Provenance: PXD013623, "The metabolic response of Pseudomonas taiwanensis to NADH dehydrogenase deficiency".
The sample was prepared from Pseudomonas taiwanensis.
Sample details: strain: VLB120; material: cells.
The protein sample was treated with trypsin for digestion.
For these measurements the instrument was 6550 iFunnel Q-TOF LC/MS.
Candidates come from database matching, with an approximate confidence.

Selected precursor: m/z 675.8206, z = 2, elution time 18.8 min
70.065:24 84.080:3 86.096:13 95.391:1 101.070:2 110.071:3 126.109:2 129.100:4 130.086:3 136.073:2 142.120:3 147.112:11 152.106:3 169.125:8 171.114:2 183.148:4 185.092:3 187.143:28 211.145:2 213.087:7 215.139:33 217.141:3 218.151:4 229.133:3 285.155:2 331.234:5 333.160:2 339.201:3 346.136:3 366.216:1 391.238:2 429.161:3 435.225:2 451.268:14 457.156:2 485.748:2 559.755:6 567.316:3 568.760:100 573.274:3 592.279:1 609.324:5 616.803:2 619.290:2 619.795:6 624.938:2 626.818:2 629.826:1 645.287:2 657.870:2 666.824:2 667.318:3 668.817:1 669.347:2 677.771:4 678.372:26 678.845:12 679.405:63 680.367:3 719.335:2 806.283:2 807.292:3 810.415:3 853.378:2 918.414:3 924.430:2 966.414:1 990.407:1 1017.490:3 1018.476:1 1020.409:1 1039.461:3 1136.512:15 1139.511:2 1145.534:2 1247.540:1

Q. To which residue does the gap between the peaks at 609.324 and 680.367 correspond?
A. The separation is 71.043, consistent with alanine (A) at residue mass 71.037.

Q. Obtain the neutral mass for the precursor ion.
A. That works out to 1349.627 Da: (m/z − 1.00728) × 2.

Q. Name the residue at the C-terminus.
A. Lysine, K.

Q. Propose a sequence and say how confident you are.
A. LTPDDEAYDIAK (confident)

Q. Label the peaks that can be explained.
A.
mz,ion
147.112,y1
218.151,y2
331.234,y3
609.324,y5
680.367,y6
924.430,y8
1039.461,y9
1136.512,y10
568.760,y10^2+
619.290,y11^2+
215.139,b2
1020.409,b9
130.086,y1-NH3
559.755,y10-H2O^2+
187.143,a2
666.824,prec-H2O^2+
667.318,prec-NH3^2+
185.092,int(PD-CO)
213.087,int(PD)
429.161,int(TPDD)
457.156,int(PDDE)
70.065,immonium P
84.080,immonium K-NH3
86.096,immonium L/I